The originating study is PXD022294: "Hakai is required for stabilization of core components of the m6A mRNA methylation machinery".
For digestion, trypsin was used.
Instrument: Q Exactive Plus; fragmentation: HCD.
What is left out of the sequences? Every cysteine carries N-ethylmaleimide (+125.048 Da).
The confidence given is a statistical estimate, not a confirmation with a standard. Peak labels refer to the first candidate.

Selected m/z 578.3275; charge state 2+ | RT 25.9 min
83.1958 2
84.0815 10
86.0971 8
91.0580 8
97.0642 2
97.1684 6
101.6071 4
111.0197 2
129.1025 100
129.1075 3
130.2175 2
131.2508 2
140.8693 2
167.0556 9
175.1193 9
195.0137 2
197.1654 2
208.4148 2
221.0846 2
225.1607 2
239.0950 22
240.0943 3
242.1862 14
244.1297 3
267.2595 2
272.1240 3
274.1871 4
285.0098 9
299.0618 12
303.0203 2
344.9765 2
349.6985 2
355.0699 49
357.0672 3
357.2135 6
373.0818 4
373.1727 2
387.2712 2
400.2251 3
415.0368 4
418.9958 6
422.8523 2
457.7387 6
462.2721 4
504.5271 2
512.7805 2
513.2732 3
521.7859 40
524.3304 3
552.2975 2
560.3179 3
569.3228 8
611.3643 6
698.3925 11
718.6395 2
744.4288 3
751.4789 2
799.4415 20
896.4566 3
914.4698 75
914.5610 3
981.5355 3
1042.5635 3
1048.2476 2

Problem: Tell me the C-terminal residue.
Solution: It is arginine (R).

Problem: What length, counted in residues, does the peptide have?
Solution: The peptide is 10 residues long.

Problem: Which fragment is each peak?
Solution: 914.4698 -> y8, 521.7859 -> y9++, 799.4415 -> y7, 242.1862 -> b2, 698.3925 -> y6, 84.0815 -> imm(K-NH3), 175.1193 -> y1, 569.3228 -> prec-H2O++, 86.0971 -> imm(L/I), 457.7387 -> y8++, 357.2135 -> b3, 611.3643 -> y5, 274.1871 -> y2, 524.3304 -> y4, 981.5355 -> b9, 400.2251 -> y7++, 513.2732 -> y9-NH3++, 244.1297 -> KD internal, 896.4566 -> y8-H2O, 1042.5635 -> y9, 512.7805 -> y9-H2O++, 387.2712 -> y3, 349.6985 -> y6++, 225.1607 -> b2-NH3

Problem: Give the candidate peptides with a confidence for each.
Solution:
1) LKDTSSHLVR | 0.99

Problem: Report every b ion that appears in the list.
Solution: b2, b3 and b9.